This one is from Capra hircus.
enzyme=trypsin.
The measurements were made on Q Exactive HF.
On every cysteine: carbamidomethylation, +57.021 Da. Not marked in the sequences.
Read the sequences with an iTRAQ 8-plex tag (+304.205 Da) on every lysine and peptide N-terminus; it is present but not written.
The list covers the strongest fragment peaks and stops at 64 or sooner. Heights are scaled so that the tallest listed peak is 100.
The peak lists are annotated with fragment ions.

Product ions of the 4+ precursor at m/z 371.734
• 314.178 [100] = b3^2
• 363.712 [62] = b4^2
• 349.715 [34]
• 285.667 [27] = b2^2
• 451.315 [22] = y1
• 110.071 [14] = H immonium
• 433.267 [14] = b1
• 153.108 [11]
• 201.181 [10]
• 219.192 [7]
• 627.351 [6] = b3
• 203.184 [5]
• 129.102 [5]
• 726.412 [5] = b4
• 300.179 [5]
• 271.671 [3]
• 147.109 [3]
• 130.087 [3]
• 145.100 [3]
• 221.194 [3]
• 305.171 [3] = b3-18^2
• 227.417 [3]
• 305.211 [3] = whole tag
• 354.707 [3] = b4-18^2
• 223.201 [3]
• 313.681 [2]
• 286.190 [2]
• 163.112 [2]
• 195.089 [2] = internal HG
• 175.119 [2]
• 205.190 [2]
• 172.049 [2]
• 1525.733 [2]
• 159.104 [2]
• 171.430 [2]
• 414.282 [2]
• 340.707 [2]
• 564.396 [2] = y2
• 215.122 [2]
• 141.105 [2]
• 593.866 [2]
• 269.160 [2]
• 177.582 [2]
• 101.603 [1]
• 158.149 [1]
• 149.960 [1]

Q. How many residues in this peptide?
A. A total of 8 residues.

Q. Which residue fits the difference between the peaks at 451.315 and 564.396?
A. Between the peaks lies a gap of 113.081, matching leucine or isoleucine (L/I), for which the residue mass is 113.084.

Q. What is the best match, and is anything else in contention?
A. QHGVPPLK
Estimated probability: 99%
Alternatives: none in contention